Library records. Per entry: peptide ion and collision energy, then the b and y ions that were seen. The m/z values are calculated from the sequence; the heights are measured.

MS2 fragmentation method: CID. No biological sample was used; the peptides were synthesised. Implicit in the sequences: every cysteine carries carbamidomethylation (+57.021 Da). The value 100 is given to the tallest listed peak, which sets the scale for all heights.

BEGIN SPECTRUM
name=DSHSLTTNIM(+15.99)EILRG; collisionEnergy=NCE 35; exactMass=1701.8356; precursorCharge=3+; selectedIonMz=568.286
    173.116	1 <y3++>
    203.066	1 <b2+>
    214.082	1 <b4++>
    232.140	5 <y2+>
    294.179	1 <y5++>
    321.148	1 <b6++>
    340.125	2 <b3+>
    345.224	10 <y3+>
    367.697	7 <y6++>
    371.672	1 <b7++>
    424.239	13 <y7++>
    427.157	1 <b4+>
    428.693	4 <b8++>
    458.309	8 <y4+>
    481.260	8 <y8++>
    485.235	21 <b9++>
    531.784	21 <y9++>
    540.241	100 <b5+>
    558.753	42 <b10++>
    582.308	1 <y10++>
    587.351	15 <y5+>
    623.274	10 <b11++>
    638.850	2 <y11++>
    641.289	3 <b6+>
    679.816	10 <b12++>
    682.366	1 <y12++>
    734.387	20 <y6+>
    736.359	10 <b13++>
    742.337	2 <b7+>
    794.412	2 <y14++>
    814.409	2 <b14++>
    847.471	1 <y7+>
    856.380	9 <b8+>
    961.514	2 <y8+>
    969.464	5 <b9+>
    1062.561	1 <y9+>
    1116.499	1 <b10+>
    1163.609	1 <y10+>
    1245.542	1 <b11+>
END SPECTRUM

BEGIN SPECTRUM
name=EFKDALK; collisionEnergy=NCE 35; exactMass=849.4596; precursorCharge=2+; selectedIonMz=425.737
    147.113	23 <y1+>
    260.197	4 <y2+>
    277.118	4 <b2+>
    287.682	6 <y5++>
    296.142	1 <b5++>
    331.234	70 <y3+>
    352.684	1 <b6++>
    361.216	100 <y6++>
    405.213	5 <b3+>
    446.261	22 <y4+>
    520.240	27 <b4+>
    574.356	20 <y5+>
    591.277	1 <b5+>
    704.361	18 <b6+>
    721.424	1 <y6+>
END SPECTRUM

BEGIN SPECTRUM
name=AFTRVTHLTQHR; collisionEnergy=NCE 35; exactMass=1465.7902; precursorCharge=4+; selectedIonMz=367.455
    147.417	1 <y3+++>
    156.593	1 <y2++>
    175.119	2 <y1+>
    218.794	4 <y5+++>
    219.113	4 <b2+>
    238.634	1 <b4++>
    264.481	1 <y6+++>
    271.146	1 <y4++>
    288.169	1 <b5++>
    298.163	2 <y7+++>
    312.178	2 <y2+>
    320.160	1 <b3+>
    327.688	5 <y5++>
    331.186	1 <y8+++>
    338.692	1 <b6++>
    343.194	1 <b9+++>
    383.220	1 <y9+++>
    385.880	1 <b10+++>
    396.217	6 <y6++>
    407.222	1 <b7++>
    416.902	100 <y10+++>
    431.567	1 <b11+++>
    440.236	2 <y3+>
    446.741	2 <y7++>
    463.764	1 <b8++>
    465.925	52 <y11+++>
    476.262	1 <b4+>
    496.275	1 <y8++>
    514.288	1 <b9++>
    541.284	3 <y4+>
    574.326	1 <y9++>
    575.330	1 <b5+>
    578.317	1 <b10++>
    624.850	1 <y10++>
    654.368	1 <y5+>
    676.378	1 <b6+>
    813.437	1 <b7+>
    926.521	1 <b8+>
END SPECTRUM

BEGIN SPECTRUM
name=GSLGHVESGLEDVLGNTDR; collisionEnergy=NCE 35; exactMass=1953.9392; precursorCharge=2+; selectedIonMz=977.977
    315.166	1 <b4+>
    391.194	5 <y3+>
    452.225	11 <b5+>
    469.241	1 <b10++>
    505.237	5 <y4+>
    551.294	17 <b6+>
    562.258	19 <y5+>
    566.286	5 <y10++>
    591.275	6 <b12++>
    638.312	2 <y12++>
    640.810	1 <b13++>
    675.342	30 <y6+>
    680.336	17 <b7+>
    697.352	7 <b14++>
    752.368	4 <y14++>
    767.368	15 <b8+>
    774.410	34 <y7+>
    820.897	29 <y15++>
    824.390	7 <b9+>
    833.408	5 <b17++>
    849.408	21 <y16++>
    889.437	34 <y8+>
    890.921	6 <b18++>
    905.950	19 <y17++>
    937.474	28 <b10+>
    949.466	100 <y18++>
    1018.480	22 <y9+>
    1066.516	10 <b11+>
    1131.564	9 <y10+>
    1181.543	28 <b12+>
    1188.585	33 <y11+>
    1275.618	57 <y12+>
    1280.612	21 <b13+>
    1393.696	25 <b14+>
    1404.660	67 <y13+>
    1450.717	11 <b15+>
    1503.729	30 <y14+>
    1564.760	10 <b16+>
    1665.808	1 <b17+>
    1697.809	1 <y16+>
    1780.835	12 <b18+>
END SPECTRUM

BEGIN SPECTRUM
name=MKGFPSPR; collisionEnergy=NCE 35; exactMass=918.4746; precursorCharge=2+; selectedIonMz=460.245
    175.119	1 <y1+>
    228.632	1 <y4++>
    232.620	1 <b4++>
    260.143	18 <b2+>
    272.172	3 <y2+>
    281.146	1 <b5++>
    302.166	1 <y5++>
    317.164	3 <b3+>
    324.662	1 <b6++>
    359.204	2 <y3+>
    373.189	1 <b7++>
    394.724	14 <y7++>
    456.257	18 <y4+>
    464.233	1 <b4+>
    561.285	1 <b5+>
    603.325	7 <y5+>
    648.317	1 <b6+>
    660.346	100 <y6+>
    745.370	1 <b7+>
    788.441	5 <y7+>
END SPECTRUM

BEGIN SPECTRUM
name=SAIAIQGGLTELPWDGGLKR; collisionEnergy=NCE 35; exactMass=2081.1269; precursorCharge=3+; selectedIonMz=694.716
    237.163	1 <y4++>
    265.674	1 <y5++>
    272.160	9 <b3+>
    303.214	1 <y2+>
    323.188	1 <y6++>
    343.198	14 <b4+>
    416.227	1 <y7++>
    416.298	1 <y3+>
    456.282	12 <b5+>
    464.754	3 <y8++>
    473.319	1 <y4+>
    521.296	4 <y9++>
    530.341	4 <y5+>
    584.340	8 <b6+>
    641.362	3 <b7+>
    645.368	3 <y6+>
    721.394	15 <y13++>
    749.904	58 <y14++>
    811.467	1 <b9+>
    813.934	89 <y15++>
    831.447	2 <y7+>
    870.476	67 <y16++>
    905.994	100 <y17++>
    912.515	3 <b10+>
    928.500	6 <y8+>
    954.515	1 <b19++>
    962.536	24 <y18++>
    998.055	2 <y19++>
    1041.557	1 <b11+>
    1041.584	1 <y9+>
    1154.642	1 <b12+>
    1170.627	1 <y10+>
    1251.694	1 <b13+>
    1271.674	1 <y11+>
    1552.801	1 <b15+>
END SPECTRUM

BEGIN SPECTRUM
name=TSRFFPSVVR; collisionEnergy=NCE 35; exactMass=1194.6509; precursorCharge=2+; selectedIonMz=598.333
    175.119	27 <y1+>
    189.087	3 <b2+>
    274.187	5 <y2+>
    279.174	1 <y5++>
    320.166	1 <b5++>
    345.188	21 <b3+>
    368.692	3 <b6++>
    373.256	4 <y3+>
    412.208	3 <b7++>
    426.242	1 <y7++>
    460.288	7 <y4+>
    461.743	5 <b8++>
    492.257	8 <b4+>
    511.277	2 <b9++>
    547.809	16 <y9++>
    557.341	100 <y5+>
    639.325	24 <b5+>
    704.409	64 <y6+>
    736.378	3 <b6+>
    823.410	15 <b7+>
    851.477	93 <y7+>
    922.478	51 <b8+>
    1007.578	1 <y8+>
    1021.547	68 <b9+>
    1094.611	1 <y9+>
END SPECTRUM

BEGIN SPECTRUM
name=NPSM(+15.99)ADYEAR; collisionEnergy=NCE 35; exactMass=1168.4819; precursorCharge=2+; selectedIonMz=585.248
    175.119	2 <y1+>
    212.103	10 <b2+>
    246.156	24 <y2+>
    299.135	4 <b3+>
    327.148	1 <y5++>
    375.199	17 <y3+>
    436.184	4 <y7++>
    446.170	10 <b4+>
    479.700	49 <y8++>
    517.208	7 <b5+>
    528.227	100 <y9++>
    538.262	28 <y4+>
    632.234	10 <b6+>
    653.289	26 <y5+>
    724.326	64 <y6+>
    795.298	3 <b7+>
    871.361	46 <y7+>
    924.340	15 <b8+>
    958.393	26 <y8+>
    995.378	3 <b9+>
    1055.446	1 <y9+>
END SPECTRUM

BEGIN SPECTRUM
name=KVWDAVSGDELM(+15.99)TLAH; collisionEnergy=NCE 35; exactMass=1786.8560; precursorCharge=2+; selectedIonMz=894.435
    340.198	3 <y3+>
    414.250	8 <b3+>
    422.222	1 <b8++>
    441.246	8 <y4+>
    473.221	5 <y8++>
    529.277	40 <b4+>
    544.256	1 <b10++>
    545.248	1 <y10++>
    588.281	9 <y5+>
    594.782	1 <y11++>
    600.314	15 <b5+>
    630.300	1 <y12++>
    674.316	2 <b12++>
    699.382	53 <b6+>
    701.365	14 <y6+>
    780.854	15 <y14++>
    781.382	15 <b14++>
    786.414	25 <b7+>
    816.901	3 <b15++>
    830.388	29 <y15++>
    830.408	29 <y7+>
    843.436	7 <b8+>
    945.435	10 <y8+>
    958.463	21 <b9+>
    1002.456	42 <y9+>
    1087.505	10 <b10+>
    1089.488	100 <y10+>
    1188.557	33 <y11+>
    1200.589	11 <b11+>
    1259.594	48 <y12+>
    1347.625	7 <b12+>
    1374.621	12 <y13+>
    1448.673	4 <b13+>
    1560.700	11 <y14+>
    1561.757	25 <b14+>
    1632.794	33 <b15+>
    1659.768	3 <y15+>
END SPECTRUM

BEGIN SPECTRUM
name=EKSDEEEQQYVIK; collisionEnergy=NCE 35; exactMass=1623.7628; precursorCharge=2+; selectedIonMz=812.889
    258.145	4 <b2+>
    260.197	15 <y2+>
    345.177	5 <b3+>
    359.265	14 <y3+>
    389.727	1 <y6++>
    424.169	6 <b7++>
    454.248	1 <y7++>
    460.204	11 <b4+>
    488.199	1 <b8++>
    522.329	29 <y4+>
    552.228	2 <b9++>
    583.290	1 <y9++>
    589.246	7 <b5+>
    633.760	13 <b10++>
    650.387	22 <y5+>
    683.294	9 <b11++>
    684.320	2 <y11++>
    718.289	10 <b6+>
    739.836	6 <b12++>
    748.367	41 <y12++>
    778.446	41 <y6+>
    847.332	10 <b7+>
    907.488	59 <y7+>
    975.390	7 <b8+>
    1036.531	66 <y8+>
    1103.449	11 <b9+>
    1165.573	46 <y9+>
    1266.512	13 <b10+>
    1280.600	29 <y10+>
    1365.580	29 <b11+>
    1367.633	100 <y11+>
    1478.665	22 <b12+>
    1495.728	1 <y12+>
END SPECTRUM

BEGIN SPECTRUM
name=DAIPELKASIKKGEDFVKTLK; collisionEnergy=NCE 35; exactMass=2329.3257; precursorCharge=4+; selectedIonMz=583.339
    181.126	1 <y3++>
    187.071	17 <b2+>
    196.807	1 <y5+++>
    245.173	1 <y4++>
    260.197	2 <y2+>
    284.173	1 <y7+++>
    300.155	25 <b3+>
    327.187	1 <y8+++>
    346.194	1 <y9+++>
    361.245	3 <y3+>
    368.242	9 <y6++>
    384.219	1 <b7++>
    389.564	1 <b11+++>
    397.208	1 <b4+>
    425.755	5 <y7++>
    431.591	1 <y11+++>
    432.262	1 <b12+++>
    451.270	1 <b13+++>
    463.253	1 <b9++>
    469.285	6 <y12+++>
    489.340	6 <y4+>
    490.277	3 <y8++>
    494.284	3 <b14+++>
    498.296	13 <y13+++>
    518.787	9 <y9++>
    521.975	6 <y14+++>
    526.251	8 <b5+>
    532.626	7 <b15+++>
    564.673	100 <y15+++>
    588.408	2 <y5+>
    602.368	13 <y16+++>
    614.672	2 <b17+++>
    639.335	11 <b6+>
    645.382	12 <y17+++>
    646.882	5 <y11++>
    647.890	4 <b12++>
    657.370	4 <b18+++>
    676.401	4 <b13++>
    677.733	12 <y18+++>
    703.424	8 <y12++>
    728.747	5 <b20+++>
    735.476	18 <y6+>
    739.107	9 <y20+++>
    740.922	6 <b14++>
    746.940	7 <y13++>
    782.459	18 <y14++>
    798.436	12 <b15++>
    838.467	1 <b8+>
    846.506	7 <y15++>
    850.503	2 <y7+>
    871.970	2 <b16++>
    903.048	21 <y16++>
    921.504	1 <b17++>
    925.499	1 <b9+>
    967.570	2 <y17++>
    979.546	1 <y8+>
    985.552	1 <b18++>
    1016.096	1 <y18++>
    1036.567	5 <y9+>
    1038.583	2 <b10+>
    1072.638	1 <y19++>
    1092.617	1 <b20++>
    1108.157	1 <y20++>
    1164.662	1 <y10+>
    1166.678	1 <b11+>
    1292.757	1 <y11+>
END SPECTRUM

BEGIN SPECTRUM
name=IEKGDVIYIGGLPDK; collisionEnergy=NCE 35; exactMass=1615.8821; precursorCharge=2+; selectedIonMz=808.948
    243.134	1 <b2+>
    262.140	1 <y2+>
    350.205	1 <y7++>
    359.193	22 <y3+>
    371.229	2 <b3+>
    378.219	1 <b7++>
    428.250	2 <b4+>
    431.737	1 <y8++>
    472.277	2 <y4+>
    488.279	1 <y9++>
    516.292	1 <b9++>
    529.298	5 <y5+>
    543.277	9 <b5+>
    573.314	1 <b11++>
    586.320	31 <y6+>
    595.327	1 <y11++>
    623.838	1 <y12++>
    629.856	1 <b12++>
    642.346	15 <b6+>
    678.382	1 <b13++>
    687.885	100 <y13++>
    699.404	17 <y7+>
    735.896	2 <b14++>
    752.406	10 <y14++>
    755.430	20 <b7+>
    862.467	42 <y8+>
    918.493	9 <b8+>
    975.551	38 <y9+>
    1031.577	17 <b9+>
    1074.619	17 <y10+>
    1088.599	4 <b10+>
    1145.620	4 <b11+>
    1189.646	9 <y11+>
    1246.668	41 <y12+>
    1258.704	22 <b12+>
    1355.757	1 <b13+>
    1374.763	7 <y13+>
    1470.784	4 <b14+>
    1503.805	1 <y14+>
END SPECTRUM

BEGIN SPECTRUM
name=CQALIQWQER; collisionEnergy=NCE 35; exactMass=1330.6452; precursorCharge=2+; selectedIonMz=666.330
    289.096	19 <b2+>
    304.162	9 <y2+>
    360.134	42 <b3+>
    430.225	2 <y6++>
    432.220	22 <y3+>
    473.218	36 <b4+>
    486.767	2 <y7++>
    522.285	2 <y8++>
    586.302	45 <b5+>
    586.315	45 <y9++>
    618.299	50 <y4+>
    714.360	15 <b6+>
    746.358	100 <y5+>
    859.442	89 <y6+>
    900.440	12 <b7+>
    972.526	42 <y7+>
    1028.498	7 <b8+>
    1043.563	51 <y8+>
    1157.541	7 <b9+>
    1171.622	1 <y9+>
END SPECTRUM

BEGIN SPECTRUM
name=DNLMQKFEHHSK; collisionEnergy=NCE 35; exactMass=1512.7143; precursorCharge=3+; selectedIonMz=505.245
    147.113	1 <y1+>
    186.106	1 <y3++>
    230.077	37 <b2+>
    234.145	2 <y2+>
    254.635	4 <y4++>
    319.156	1 <y5++>
    343.161	12 <b3+>
    365.681	1 <b6++>
    371.204	4 <y3+>
    392.690	7 <y6++>
    439.215	5 <b7++>
    456.738	9 <y7++>
    474.202	6 <b4+>
    508.263	2 <y4+>
    520.767	10 <y8++>
    572.266	7 <b9++>
    586.287	62 <y9++>
    637.305	6 <y5+>
    640.796	7 <b10++>
    642.830	100 <y10++>
    684.312	44 <b11++>
    699.851	4 <y11++>
    730.355	2 <b6+>
    784.374	4 <y6+>
    877.424	1 <b7+>
    912.469	1 <y7+>
    1006.466	2 <b8+>
    1040.527	1 <y8+>
END SPECTRUM